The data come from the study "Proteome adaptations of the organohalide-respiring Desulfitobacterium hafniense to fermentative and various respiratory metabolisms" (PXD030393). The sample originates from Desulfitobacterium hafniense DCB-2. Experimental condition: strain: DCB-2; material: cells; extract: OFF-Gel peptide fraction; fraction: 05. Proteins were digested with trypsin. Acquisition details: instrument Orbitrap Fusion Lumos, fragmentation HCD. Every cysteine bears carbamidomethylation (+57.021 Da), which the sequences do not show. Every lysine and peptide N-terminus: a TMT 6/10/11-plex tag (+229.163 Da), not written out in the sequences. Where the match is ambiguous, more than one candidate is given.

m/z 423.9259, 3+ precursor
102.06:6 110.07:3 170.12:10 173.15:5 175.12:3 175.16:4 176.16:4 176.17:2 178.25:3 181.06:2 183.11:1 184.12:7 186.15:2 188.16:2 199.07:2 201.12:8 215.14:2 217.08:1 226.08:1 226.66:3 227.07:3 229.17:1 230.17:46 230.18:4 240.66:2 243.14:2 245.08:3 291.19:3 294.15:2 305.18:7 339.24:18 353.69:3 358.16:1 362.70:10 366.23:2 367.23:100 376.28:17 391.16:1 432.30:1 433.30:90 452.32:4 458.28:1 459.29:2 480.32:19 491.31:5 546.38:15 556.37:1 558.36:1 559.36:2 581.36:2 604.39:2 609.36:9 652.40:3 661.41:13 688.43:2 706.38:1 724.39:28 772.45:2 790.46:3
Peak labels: 102.06 -> Imm-E, 110.07 -> Imm-H, 184.12 -> b(1)++, 215.14 -> int(IE-CO), 217.08 -> int(EN(deam)-CO), 227.07 -> int(EN(deam)-H2O), 230.17 -> whole tag, 240.66 -> b(2)++, 243.14 -> int(IE), 245.08 -> int(EN(deam)), 305.18 -> b(3)++, 339.24 -> a(1)+, 353.69 -> b(4)-H2O++, 358.16 -> int(IEN(deam)), 362.70 -> b(4)++, 367.23 -> b(1)+, 376.28 -> y(1)+, 433.30 -> y(2)+, 452.32 -> a(2)+, 480.32 -> b(2)+, 546.38 -> y(3)+, 581.36 -> a(3)+, 609.36 -> b(3)+, 661.41 -> y(4)+, 706.38 -> b(4)-H2O+, 724.39 -> b(4)+, 772.45 -> y(5)-H2O+, 790.46 -> y(5)+
Shortlist: {"HIEN(deam)IGK": "99%"}
Mods: deamidation on N4
Mass error: +5.1 ppm
Taxon: Desulfitobacterium hafniense
Order not shown by the fragments: none